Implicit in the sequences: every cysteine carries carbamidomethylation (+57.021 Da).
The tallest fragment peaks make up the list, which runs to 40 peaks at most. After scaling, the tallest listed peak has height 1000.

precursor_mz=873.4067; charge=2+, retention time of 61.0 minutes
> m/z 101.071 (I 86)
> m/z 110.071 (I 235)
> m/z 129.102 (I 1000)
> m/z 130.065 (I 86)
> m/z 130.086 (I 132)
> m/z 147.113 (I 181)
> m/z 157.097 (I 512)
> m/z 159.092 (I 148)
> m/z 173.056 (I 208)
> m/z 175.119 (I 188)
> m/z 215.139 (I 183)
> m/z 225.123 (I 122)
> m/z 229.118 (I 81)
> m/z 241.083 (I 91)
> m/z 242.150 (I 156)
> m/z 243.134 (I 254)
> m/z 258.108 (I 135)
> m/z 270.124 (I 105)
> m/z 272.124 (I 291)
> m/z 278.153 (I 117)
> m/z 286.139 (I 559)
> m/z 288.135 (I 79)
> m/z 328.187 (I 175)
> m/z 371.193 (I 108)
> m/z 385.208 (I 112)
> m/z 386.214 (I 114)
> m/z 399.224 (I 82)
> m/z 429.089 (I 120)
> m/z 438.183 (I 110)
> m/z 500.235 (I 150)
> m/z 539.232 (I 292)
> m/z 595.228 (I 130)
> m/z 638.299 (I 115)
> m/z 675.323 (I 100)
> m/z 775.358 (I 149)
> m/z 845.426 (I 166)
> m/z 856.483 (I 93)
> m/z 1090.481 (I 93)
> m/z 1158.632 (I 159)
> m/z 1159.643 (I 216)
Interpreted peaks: 147.113 [y1], 278.153 [y2], 438.183 [y3], 539.232 [y4], 638.299 [y5], 775.358 [y6], 1090.481 [y8], 157.097 [b1], 286.139 [b2], 399.224 [b3], 130.086 [y1-NH3], 129.102 [a1], 215.139 [internal EL-CO], 225.123 [internal EL-H2O], 242.150 [internal LQ], 243.134 [internal EL], 258.108 [internal QE], 371.193 [internal ELQ], 500.235 [internal ELQE], 101.071 [Q immonium], 110.071 [H immonium], 159.092 [W immonium]
Leading candidate: [Carbamyl]-IELQEWEHVTCMK
Match confidence: confident
Mass error: +4.3 ppm
Share of listed intensity explained: 66%
Protein match: Cleavage and polyadenylation specificity factor subunit 1 (CPSF1, Q10570)
Position in protein: 1092-1104
Taxon: Homo sapiens
Measured neutral mass: 1744.799 Da
Stretches of unproven order: Q4-E5, W6-E7

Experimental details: The biological source of the sample is Homo sapiens. Recorded for this sample: clinical group: histologically normal; time: adult; material: CD4+ T cells; extract: basic reversed-phase peptide fractionation; method: basic reversed-phase fractionation, LTQ Orbitrap Velos; fraction: 08. The proteins underwent trypsin digestion. The fragmentation method was HCD.